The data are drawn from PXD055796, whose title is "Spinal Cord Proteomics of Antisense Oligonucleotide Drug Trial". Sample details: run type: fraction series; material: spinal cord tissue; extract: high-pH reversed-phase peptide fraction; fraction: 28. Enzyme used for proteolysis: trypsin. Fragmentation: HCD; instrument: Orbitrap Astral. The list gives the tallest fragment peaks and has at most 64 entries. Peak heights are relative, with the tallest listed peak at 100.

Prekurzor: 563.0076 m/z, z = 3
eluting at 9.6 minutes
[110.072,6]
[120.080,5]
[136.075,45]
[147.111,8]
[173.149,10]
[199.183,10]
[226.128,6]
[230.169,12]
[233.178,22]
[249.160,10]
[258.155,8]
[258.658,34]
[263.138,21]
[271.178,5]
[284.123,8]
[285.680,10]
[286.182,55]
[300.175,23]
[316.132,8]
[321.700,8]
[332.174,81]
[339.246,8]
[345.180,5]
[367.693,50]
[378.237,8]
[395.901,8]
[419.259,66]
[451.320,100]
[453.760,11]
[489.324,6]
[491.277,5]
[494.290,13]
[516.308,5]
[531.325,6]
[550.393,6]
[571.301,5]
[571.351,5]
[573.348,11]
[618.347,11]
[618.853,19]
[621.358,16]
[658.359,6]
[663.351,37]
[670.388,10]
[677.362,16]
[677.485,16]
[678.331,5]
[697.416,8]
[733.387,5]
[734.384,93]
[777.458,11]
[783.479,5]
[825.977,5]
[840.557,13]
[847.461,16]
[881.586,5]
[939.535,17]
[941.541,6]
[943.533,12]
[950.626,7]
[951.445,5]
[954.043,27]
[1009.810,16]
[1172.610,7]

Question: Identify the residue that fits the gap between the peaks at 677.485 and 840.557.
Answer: The gap is 163.072, which matches tyrosine (Y), residue mass 163.063.

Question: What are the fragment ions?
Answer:
m/z 451.320: y(1) +K[TMTpro]
m/z 677.485: y(3) +IL
m/z 339.246: y(3)++
m/z 840.557: y(4) +Y
m/z 419.259: b(1) +[TMTpro]-N
m/z 516.308: b(2) +P
m/z 663.351: b(3) +M[Oxidation]
m/z 734.384: b(4) +A
m/z 847.461: b(5) +L
m/z 670.388: b(4)-CH4SO
m/z 316.132: int. PM[Oxidation]A
m/z 136.075: immonium Y

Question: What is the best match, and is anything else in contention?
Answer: [TMTpro]-NPM[Oxidation]ALYILK[TMTpro], 0.99

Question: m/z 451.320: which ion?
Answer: mz=451.320; ion=y(1); description=the last residue (K), charge 1+